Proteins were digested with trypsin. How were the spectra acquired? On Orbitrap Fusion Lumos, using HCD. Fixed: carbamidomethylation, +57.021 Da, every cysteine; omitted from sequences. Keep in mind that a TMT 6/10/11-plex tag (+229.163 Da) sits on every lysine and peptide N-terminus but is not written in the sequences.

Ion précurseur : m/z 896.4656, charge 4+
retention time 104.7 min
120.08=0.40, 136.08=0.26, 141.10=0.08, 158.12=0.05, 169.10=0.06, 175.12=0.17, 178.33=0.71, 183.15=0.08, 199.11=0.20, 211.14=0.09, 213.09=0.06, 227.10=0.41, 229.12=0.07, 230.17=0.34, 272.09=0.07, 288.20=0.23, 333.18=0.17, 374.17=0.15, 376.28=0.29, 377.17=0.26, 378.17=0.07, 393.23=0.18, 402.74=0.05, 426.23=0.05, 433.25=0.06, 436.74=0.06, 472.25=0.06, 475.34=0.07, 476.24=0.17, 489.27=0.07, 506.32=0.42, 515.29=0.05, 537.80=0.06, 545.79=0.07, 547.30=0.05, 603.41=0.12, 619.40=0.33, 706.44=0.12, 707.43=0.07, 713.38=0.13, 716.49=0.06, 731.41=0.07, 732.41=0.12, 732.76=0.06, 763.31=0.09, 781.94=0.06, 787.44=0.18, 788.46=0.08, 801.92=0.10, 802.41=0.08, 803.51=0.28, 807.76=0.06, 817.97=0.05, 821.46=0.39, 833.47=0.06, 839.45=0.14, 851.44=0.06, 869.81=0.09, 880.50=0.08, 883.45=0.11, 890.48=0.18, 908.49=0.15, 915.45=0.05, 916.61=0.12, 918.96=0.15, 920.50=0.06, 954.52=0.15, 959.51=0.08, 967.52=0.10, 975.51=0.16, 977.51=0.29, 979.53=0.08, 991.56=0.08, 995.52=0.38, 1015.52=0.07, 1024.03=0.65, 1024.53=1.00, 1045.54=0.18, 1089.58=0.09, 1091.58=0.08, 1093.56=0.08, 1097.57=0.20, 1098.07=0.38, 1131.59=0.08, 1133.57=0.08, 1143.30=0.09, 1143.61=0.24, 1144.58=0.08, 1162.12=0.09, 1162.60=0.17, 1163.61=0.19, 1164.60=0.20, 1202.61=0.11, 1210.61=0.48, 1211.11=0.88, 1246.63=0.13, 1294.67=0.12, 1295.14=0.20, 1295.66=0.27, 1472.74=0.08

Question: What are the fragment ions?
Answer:
ion	m/z
y1	175.12
y2	288.20
y6	787.44
y13(2+)	801.92
y14(2+)	883.45
y15(2+)	918.96
y16(2+)	975.51
y17(2+)	1024.03
y18(2+)	1097.57
y20(2+)	1210.61
y22(2+)	1294.67
b1	393.23
b2	506.32
b3	619.40
b4	706.44
b5	821.46
b6	908.49
b7	995.52
b9	1163.61
y17-17(2+)	1015.52
b6-18	890.48
b7-18	977.51
a6	880.50
a7	967.52
int PEF	374.17
imm F	120.08
imm Y	136.08
whole tag	230.17
y17(2+) isotope	1024.53
y18(2+) isotope	1098.07
y20(2+) isotope	1211.11

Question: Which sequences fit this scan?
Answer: YILSDSSPAPEFPLAYLTSENRDIWAELR - 99%

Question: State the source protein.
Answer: Carnitine O-palmitoyltransferase 2, mitochondrial (CPT2, P23786), residues 275 to 303.